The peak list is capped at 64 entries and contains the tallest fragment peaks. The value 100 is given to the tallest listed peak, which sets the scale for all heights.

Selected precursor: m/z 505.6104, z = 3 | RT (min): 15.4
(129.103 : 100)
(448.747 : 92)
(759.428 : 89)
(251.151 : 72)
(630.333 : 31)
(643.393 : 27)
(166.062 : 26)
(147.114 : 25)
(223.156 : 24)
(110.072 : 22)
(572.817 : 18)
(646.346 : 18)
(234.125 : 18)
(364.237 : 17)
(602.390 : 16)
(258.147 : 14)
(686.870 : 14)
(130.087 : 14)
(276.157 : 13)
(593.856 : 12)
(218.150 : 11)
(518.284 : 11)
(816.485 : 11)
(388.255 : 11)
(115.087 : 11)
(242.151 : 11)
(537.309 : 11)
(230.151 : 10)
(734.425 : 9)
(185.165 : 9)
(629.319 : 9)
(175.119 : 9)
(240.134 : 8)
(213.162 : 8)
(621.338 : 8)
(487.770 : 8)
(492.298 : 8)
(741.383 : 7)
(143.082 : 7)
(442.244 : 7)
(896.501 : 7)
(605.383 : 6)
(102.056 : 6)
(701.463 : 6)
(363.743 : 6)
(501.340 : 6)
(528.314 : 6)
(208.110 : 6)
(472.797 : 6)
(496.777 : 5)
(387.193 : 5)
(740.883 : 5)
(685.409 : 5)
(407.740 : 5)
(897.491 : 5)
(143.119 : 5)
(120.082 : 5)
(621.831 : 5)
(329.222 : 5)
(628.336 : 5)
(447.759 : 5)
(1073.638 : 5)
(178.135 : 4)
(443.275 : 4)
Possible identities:
#1 AALDATMDLGRPKR, probable
PTMs: none | Monoisotopic mass: 1513.8035 Da | Share of listed intensity explained: 10% | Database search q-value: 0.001 | Protein match: Bifunctional protein PyrR (pyrR, A0A8S0X6W9) | Protein positions: 116-129 | Precursor neutral mass: 1513.809 Da
Explained peaks:
115.087 a(2)+
143.082 b(2)+
175.119 y(1)+
363.743 y(6)++
572.817 y(10)++
630.333 y(11)++
686.870 y(12)++
Probable co-eluting peptide: LHLQLEEK (2+, m/z 505.29): y(1)+ 147.114, b(2)+ 251.151, y(2)+ 276.157, b(3)+ 364.237, y(4)+ 518.284, b(5)+ 605.383, y(5)+ 646.346, b(6)+ 734.425, y(6)+ 759.428

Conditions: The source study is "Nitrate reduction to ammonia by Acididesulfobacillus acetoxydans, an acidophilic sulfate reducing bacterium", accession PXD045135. The sample originates from Acididesulfobacillus acetoxydans. Sample conditions: strain: DSM 29876; material: cells; medium: anoxic basal medium with glycerol and yeast extract; time: mid-exponential phase; treatment: nitrate as electron acceptor (20 mM nitrate). Proteolysis: trypsin. Acquisition: HCD on Orbitrap Exploris 480.